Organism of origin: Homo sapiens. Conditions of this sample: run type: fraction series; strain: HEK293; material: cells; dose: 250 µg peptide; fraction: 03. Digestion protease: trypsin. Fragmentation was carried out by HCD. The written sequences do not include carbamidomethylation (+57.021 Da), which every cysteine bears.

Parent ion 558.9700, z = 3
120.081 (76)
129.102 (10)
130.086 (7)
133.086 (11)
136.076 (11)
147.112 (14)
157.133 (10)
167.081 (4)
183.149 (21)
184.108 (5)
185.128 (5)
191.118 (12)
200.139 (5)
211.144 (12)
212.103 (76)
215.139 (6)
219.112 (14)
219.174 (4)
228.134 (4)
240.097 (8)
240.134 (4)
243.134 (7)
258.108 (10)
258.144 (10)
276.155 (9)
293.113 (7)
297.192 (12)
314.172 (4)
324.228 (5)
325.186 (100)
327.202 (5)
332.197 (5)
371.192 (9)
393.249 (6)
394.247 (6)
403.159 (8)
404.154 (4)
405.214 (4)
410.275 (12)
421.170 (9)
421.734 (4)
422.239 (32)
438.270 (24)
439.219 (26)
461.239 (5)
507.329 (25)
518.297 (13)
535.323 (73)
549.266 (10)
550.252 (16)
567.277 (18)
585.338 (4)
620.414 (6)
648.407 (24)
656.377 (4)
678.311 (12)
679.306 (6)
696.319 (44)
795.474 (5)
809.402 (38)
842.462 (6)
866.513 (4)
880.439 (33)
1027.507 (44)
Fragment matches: 147.112 y1; 276.155 y2; 439.219 y3; 567.277 y4; 696.319 y5; 809.402 y6; 880.439 y7; 1027.507 y8; 211.144 b2; 422.239 b4; 535.323 b5; 648.407 b6; 795.474 b7; 866.513 b8; 129.102 y1-H2O; 130.086 y1-NH3; 258.144 y2-H2O; 549.266 y4-H2O; 550.252 y4-NH3; 678.311 y5-H2O; 518.297 b5-NH3; 183.149 a2; 394.247 a4; 507.329 a5; 620.414 a6; 157.133 AI-CO internal; 184.108 PN-CO internal; 185.128 AI internal; 191.118 FA-CO internal; 200.139 NL-CO internal; 212.103 PN internal; 215.139 IE-CO internal; 219.112 FA internal; 228.134 NL internal; 240.097 EQ-H2O internal; 243.134 IE internal; 258.108 EQ internal; 293.113 YE internal; 314.172 AIE internal; 325.186 IPN internal; 332.197 IFA internal; 371.192 IEQ internal; 403.159 EQY-H2O internal; 421.170 EQY internal; 438.270 IPNL internal; 461.239 FAIE internal; 585.338 PNLIF internal; 656.377 PNLIFA internal; 120.081 imm(F); 136.076 imm(Y)
Peptide: PIPNLIFAIEQYEK
Estimated confidence: 0.99
Formula: C80H123N17O22 | Calculated monoisotopic mass: 1673.9029 Da | Bond coverage: 11 of 13 | Species: Homo sapiens | Order not shown by the fragments: P1-I2, P3-N4